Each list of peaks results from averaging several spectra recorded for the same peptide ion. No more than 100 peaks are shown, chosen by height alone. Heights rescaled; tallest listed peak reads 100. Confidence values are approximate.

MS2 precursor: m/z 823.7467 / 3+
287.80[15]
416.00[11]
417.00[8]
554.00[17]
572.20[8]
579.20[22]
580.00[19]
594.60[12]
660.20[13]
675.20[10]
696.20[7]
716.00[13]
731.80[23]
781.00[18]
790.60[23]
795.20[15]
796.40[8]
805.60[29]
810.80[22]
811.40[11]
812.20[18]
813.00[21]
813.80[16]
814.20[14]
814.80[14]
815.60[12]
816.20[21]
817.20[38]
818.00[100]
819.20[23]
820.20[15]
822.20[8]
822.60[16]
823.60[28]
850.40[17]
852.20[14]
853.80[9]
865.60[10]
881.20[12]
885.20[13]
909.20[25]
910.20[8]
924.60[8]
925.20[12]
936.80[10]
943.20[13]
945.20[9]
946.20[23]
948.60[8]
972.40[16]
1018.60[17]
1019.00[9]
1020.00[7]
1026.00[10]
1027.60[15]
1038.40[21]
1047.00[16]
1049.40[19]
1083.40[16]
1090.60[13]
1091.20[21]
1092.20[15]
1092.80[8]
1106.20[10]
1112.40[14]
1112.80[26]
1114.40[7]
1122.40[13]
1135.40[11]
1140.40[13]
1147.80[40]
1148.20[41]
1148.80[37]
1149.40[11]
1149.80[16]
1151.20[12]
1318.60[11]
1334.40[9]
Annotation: 416.00 y3 +QLR, 579.20 y4 +Y, 795.20 y6 +SE, 909.20 y7 +N, 1038.40 y8 +E, 810.80 y14++, 572.20 b5, 1318.60 b12, 781.00 b14++ +LE, 946.20 b17++ +NSE, 1027.60 b18++ +Y, 1148.20 b20++ +QL, 818.00 precursor-H2O+++, 910.20 y7 isotope
Best candidate: NLQDTNYVVTGLLENSEYQLR [0.99]
Modifications: none; Calculated mass: 2468.2183 Da; Share of listed intensity explained: 26%

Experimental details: The sample under study is from Danio rerio. Method used for fragmentation: CID. Fragment masses are of low resolution, good to about 0.5 m/z.